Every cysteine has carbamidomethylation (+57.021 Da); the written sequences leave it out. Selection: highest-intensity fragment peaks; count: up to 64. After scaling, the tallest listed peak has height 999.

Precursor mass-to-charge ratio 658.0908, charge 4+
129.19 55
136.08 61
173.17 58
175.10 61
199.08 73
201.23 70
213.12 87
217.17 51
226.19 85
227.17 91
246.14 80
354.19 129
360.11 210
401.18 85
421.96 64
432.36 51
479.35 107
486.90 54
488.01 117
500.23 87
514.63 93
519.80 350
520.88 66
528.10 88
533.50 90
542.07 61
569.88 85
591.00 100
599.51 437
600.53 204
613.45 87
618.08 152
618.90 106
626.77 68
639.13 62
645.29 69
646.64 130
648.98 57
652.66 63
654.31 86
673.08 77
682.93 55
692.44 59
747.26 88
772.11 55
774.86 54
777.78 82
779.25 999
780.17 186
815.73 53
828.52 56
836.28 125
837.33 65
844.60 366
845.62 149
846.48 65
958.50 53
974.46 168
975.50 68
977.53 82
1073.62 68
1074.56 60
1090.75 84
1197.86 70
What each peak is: 779.25: y(14)^2+; 599.51: y(11)^2+; 844.60: y(8); 519.80: y(14)^3+; 974.46: b(9); 845.62: y(8) isotope; 646.64: y(6) or y(18)-18^3+; 488.01: b(9)^2+; 533.50: y(5); 401.18: b(4); 1090.75: b(20)-18^2+; 777.78: y(21)^3+; 1197.86: y(11); 1073.62: b(10); 975.50: b(9) isotope; 652.66: y(18)^3+; 175.10: y(1); 173.17: y(3)^2+; 828.52: y(15)^2+; 486.90: y(9)^2+; 432.36: y(4)
Likeliest peptide: ADITCNKNGVPFDPQKPTITSGIR, 99%
Mods: only the fixed ones | Chemical formula: C113H185N33O37S | Precursor mass error: +0.4 ppm | Matched intensity: 49% | Backbone bonds with an ion: 12 of 23 | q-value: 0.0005 | Taxon: Methylorubrum extorquens

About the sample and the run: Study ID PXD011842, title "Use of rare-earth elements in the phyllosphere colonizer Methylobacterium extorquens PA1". The sample is from Methylorubrum extorquens PA1. Conditions of this sample: strain: PA1; material: bacterial cells. Digestion enzyme: trypsin. Instrument: Orbitrap Fusion; fragmentation: HCD. Fragment masses are of low resolution, good to about 0.5 m/z.